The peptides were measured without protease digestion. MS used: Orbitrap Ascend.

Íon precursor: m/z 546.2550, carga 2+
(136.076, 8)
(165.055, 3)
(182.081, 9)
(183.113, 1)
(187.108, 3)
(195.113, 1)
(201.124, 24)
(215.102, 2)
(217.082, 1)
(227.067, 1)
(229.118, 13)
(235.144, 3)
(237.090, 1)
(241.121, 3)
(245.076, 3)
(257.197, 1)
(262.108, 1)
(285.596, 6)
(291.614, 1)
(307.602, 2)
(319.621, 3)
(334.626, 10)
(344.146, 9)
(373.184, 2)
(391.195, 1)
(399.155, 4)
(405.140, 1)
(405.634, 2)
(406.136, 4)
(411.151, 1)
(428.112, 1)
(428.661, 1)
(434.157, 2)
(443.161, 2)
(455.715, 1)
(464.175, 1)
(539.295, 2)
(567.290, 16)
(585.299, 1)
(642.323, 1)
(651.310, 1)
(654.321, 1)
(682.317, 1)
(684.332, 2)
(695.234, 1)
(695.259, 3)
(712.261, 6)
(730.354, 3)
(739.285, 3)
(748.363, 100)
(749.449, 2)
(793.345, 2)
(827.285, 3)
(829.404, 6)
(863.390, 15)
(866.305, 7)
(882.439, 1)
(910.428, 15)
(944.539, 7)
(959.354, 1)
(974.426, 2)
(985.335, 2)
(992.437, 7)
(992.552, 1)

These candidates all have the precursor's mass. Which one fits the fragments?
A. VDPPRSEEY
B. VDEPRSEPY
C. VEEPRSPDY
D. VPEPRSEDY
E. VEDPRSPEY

The answer is E.

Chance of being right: 99%
Labelled peaks: 182.081 y1, 651.310 y5, 748.363 y6, 863.390 y7, 992.437 y8, 229.118 b2, 344.146 b3, 684.332 b6, 391.195 b7++, 910.428 b8, 455.715 b8++, 730.354 y6-H2O, 974.426 y8-H2O, 201.124 a2, 217.082 internal ED-CO, 227.067 internal ED-H2O, 245.076 internal ED, 567.290 internal PRSPE, 136.076 imm. Y